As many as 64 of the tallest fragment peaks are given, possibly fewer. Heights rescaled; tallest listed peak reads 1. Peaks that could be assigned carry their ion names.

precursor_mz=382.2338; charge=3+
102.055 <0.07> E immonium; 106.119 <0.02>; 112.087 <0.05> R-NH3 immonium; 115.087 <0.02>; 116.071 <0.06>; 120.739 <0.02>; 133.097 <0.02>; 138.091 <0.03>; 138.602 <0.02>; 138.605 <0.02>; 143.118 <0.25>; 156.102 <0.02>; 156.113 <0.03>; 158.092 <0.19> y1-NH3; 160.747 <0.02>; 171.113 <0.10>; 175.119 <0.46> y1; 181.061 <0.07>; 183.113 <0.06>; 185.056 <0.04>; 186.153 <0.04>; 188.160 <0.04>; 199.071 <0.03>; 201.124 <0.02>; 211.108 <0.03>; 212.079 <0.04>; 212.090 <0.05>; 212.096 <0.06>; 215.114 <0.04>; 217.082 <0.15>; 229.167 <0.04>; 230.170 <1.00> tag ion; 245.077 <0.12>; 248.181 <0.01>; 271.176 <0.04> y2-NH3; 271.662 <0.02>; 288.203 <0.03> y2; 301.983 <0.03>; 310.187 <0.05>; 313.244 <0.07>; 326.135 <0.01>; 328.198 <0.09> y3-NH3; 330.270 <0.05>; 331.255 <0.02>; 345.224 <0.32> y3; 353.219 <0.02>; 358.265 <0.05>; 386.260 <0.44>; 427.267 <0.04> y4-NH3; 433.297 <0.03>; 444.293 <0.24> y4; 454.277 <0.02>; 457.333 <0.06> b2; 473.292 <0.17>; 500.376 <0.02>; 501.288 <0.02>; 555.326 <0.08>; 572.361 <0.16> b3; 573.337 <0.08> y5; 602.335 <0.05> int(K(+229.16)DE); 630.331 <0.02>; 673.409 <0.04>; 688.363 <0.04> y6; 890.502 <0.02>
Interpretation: VK(+229.16)DEVGIR, 0.99
Calculated monoisotopic mass: 1143.6815 Da; Share of listed intensity explained: 53%; Cleavages seen: 6 of 7; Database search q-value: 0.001; Protein's organism: Drosophila melanogaster; Observed mass: 1143.680 Da; Order not fixed by the main ion series: V1-K2

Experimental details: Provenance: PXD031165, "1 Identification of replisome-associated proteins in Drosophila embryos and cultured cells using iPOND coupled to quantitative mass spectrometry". Species: Drosophila melanogaster. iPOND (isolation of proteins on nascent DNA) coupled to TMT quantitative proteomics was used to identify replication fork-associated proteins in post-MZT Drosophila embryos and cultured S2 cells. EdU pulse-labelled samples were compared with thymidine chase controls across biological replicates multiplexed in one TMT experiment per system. Proteins were proteolysed with trypsin. How were the ions fragmented? By HCD.